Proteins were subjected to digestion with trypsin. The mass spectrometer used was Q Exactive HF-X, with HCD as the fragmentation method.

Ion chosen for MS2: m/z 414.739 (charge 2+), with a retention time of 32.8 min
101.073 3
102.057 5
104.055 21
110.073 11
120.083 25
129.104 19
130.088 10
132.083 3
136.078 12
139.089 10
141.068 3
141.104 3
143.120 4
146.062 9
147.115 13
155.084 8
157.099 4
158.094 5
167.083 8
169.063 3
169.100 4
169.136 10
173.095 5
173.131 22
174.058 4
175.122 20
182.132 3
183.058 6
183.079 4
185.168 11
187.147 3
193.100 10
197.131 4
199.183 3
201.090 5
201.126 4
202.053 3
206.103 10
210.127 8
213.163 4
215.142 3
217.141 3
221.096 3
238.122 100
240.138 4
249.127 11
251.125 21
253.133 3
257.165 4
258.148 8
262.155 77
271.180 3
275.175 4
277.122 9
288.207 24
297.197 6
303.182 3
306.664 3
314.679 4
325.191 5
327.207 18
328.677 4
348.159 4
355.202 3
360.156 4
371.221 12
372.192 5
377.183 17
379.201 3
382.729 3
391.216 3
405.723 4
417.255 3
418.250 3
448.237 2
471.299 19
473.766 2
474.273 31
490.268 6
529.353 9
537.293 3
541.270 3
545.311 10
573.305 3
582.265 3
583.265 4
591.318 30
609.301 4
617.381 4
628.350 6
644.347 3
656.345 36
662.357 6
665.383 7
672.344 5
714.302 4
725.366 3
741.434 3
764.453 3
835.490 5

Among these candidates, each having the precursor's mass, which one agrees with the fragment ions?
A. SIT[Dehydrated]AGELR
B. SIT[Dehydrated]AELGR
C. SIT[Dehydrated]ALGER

A

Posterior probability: 0.90
Assigned peaks:
175.122	y1
288.207	y2
417.255	y3
474.273	y4
545.311	y5
628.350	y6
314.679	y6^2+
741.434	y7
371.221	y7^2+
201.126	b2
355.202	b4
541.270	b6
158.094	y1-NH3
271.180	y2-NH3
173.131	a2
327.207	a4
102.057	imm(E)